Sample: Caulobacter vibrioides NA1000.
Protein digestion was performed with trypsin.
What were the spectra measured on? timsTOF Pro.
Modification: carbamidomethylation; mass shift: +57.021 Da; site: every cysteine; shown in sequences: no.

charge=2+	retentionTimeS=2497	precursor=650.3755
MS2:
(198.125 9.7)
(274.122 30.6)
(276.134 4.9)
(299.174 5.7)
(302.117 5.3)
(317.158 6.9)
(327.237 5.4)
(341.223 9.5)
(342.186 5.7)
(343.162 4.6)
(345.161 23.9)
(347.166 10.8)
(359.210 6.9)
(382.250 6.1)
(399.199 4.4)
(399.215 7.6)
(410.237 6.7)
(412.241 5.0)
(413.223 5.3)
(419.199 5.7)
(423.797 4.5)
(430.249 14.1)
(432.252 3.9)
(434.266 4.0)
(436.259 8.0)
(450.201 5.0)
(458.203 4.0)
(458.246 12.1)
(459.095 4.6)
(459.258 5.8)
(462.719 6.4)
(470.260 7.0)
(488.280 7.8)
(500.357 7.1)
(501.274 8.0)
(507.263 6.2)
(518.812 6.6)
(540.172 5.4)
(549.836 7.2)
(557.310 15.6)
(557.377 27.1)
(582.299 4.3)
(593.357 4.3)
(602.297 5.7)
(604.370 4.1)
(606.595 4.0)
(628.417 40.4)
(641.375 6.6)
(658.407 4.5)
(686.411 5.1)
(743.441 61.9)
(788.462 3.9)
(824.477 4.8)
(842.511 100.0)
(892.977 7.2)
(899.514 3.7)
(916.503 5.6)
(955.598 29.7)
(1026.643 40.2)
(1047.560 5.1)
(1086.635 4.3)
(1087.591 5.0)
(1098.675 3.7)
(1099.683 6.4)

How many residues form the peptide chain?
13 amino acid residues.

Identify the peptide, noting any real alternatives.
AMAALVDAGLIVR (prob. 99%)

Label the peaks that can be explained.
b3: 274.122
internal VDAG: 343.162
b4: 345.161
a5: 430.249
b5: 458.246
y4: 500.357
b6: 557.310
y5: 557.377
y6: 628.417
precursor-H2O 2+: 641.375
y7: 743.441
y8: 842.511
y9: 955.598
y10: 1026.643

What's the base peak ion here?
The peak at m/z 842.511 is y8: the last 8 residues (VDAGLIVR), charge 1+.

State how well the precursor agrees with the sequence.
The theoretical m/z is 650.3763, which gives an error of -1.2 ppm.